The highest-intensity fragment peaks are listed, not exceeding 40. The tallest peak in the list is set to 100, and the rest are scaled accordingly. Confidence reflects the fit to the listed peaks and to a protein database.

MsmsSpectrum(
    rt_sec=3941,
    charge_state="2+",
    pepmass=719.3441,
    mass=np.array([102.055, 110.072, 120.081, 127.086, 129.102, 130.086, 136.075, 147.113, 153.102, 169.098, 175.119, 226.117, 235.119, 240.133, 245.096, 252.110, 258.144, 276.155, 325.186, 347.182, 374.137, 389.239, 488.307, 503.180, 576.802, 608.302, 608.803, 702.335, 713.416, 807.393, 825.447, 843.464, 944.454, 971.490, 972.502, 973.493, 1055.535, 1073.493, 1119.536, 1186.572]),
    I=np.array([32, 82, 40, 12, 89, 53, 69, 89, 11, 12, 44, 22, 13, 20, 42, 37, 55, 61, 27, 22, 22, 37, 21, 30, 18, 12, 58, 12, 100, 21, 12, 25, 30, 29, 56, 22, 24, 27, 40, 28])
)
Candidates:
* HNLEHAFDVAER | 0.90
PTMs: none
Chemical formula: C62H92N20O20
Calculated monoisotopic mass: 1436.6797 Da
Mass error: -4.2 ppm
Matched intensity: 26%
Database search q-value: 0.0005
Taxon: Mus musculus
Order not shown by the fragments: H1-N2, F7-E11
Peak identities: Imm-E = 102.055, Imm-H = 110.072, Imm-F = 120.081, y1 = 175.119, b2 = 252.110, b3-H2O = 347.182, b6 = 702.335, y7 = 807.393, y8 = 944.454, y9 = 1073.493, y10 = 1186.572

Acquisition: Source organism: Mus musculus. Recorded for this sample: material: whole brain lysate immunoprecipitate; treatment: anti-Gαo IP, GTPγS; dose: 100 µM nucleotide; extract: gel plug in-gel tryptic digest. Digestion of the proteins employed trypsin. The spectra come from Q Exactive Plus, and fragmentation was by HCD.